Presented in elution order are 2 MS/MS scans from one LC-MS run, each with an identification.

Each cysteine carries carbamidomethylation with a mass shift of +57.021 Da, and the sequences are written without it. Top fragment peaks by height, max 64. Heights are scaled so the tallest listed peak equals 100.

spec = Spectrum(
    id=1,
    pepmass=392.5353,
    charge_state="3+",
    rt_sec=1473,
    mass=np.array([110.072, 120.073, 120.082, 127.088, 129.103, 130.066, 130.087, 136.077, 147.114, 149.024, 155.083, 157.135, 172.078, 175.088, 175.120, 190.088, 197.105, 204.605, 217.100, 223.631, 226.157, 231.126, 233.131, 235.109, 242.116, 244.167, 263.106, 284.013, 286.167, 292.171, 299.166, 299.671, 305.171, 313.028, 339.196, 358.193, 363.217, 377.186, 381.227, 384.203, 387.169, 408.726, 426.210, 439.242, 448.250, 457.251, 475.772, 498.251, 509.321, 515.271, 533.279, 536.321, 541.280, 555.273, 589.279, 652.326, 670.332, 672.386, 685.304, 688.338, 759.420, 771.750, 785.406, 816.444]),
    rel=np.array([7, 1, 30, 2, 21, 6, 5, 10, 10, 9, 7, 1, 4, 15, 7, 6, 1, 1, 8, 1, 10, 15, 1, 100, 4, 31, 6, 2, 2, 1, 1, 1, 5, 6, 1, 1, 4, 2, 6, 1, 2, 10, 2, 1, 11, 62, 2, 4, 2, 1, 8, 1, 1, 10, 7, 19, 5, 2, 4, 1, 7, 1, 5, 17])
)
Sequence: DFPGSYKHPK
Estimated confidence: 99%
PTMs: none | Precursor error: +5.9 ppm | Measured neutral mass: 1174.584 Da
Fragment assignments: 235.109 (a2); 457.251 (y8 2+); 244.167 (y2); 120.082 (imm(F)); 129.103 (y1-H2O); 816.444 (y7); 448.250 (y8-H2O 2+); 136.077 (imm(Y)); 226.157 (y2-H2O); 408.726 (y7 2+); 147.114 (y1); 533.279 (internal PGSYK); 759.420 (y6); 110.072 (imm(H)); 155.083 (internal PG); 263.106 (b2); 381.227 (y3); 130.087 (y1-NH3); 305.171 (y8 3+); 670.332 (internal PGSYKH); 363.217 (y3-H2O); 242.116 (internal PGS); 127.088 (internal PG-CO); 672.386 (y5); 509.321 (y4)

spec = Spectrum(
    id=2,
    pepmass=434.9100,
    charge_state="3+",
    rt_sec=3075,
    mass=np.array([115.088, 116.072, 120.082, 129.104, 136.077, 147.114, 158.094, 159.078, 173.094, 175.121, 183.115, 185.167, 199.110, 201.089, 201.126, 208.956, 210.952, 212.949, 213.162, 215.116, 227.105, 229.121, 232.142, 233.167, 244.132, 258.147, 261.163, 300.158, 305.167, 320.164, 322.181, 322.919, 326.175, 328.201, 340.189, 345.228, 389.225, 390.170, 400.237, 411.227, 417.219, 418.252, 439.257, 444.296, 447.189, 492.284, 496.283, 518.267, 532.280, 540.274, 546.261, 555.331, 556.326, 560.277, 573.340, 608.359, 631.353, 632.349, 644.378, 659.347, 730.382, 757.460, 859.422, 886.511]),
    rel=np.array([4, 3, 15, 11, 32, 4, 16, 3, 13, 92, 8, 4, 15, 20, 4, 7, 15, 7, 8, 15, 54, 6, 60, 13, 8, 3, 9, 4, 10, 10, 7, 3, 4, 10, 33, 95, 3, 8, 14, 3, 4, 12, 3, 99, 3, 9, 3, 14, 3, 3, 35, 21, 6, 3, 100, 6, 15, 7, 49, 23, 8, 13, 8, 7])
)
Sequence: VGYPELAEVLGR
Estimated confidence: 99%
PTMs: none | Precursor error: +7.8 ppm | Measured neutral mass: 1301.708 Da
Fragment assignments: 573.340 (y5); 444.296 (y4); 345.228 (y3); 175.121 (y1); 232.142 (y2); 227.105 (internal PE); 644.378 (y6); 546.261 (b5); 340.189 (internal PEL); 136.077 (imm(Y)); 659.347 (b6); 555.331 (y5-H2O); 201.089 (internal AE); 158.094 (y1-NH3); 215.116 (y2-NH3); 199.110 (internal PE-CO); 631.353 (a6); 518.267 (a5); 173.094 (internal AE-CO); 757.460 (y7); 129.104 (a2); 328.201 (y3-NH3); 320.164 (b3); 492.284 (y9 2+); 859.422 (b8); 390.170 (internal YPE); 213.162 (internal VL); 730.382 (b7); 322.181 (internal PEL-H2O); 886.511 (y8); 229.121 (internal EV); 417.219 (b4); 201.126 (internal EV-CO); 300.158 (internal AEV); 185.167 (internal VL-CO); 389.225 (a4); 540.274 (internal PELAE); 447.189 (internal GYPE); 411.227 (internal PELA)

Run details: The sample comes from Homo sapiens. Proteins were digested with trypsin. Acquired with HCD fragmentation.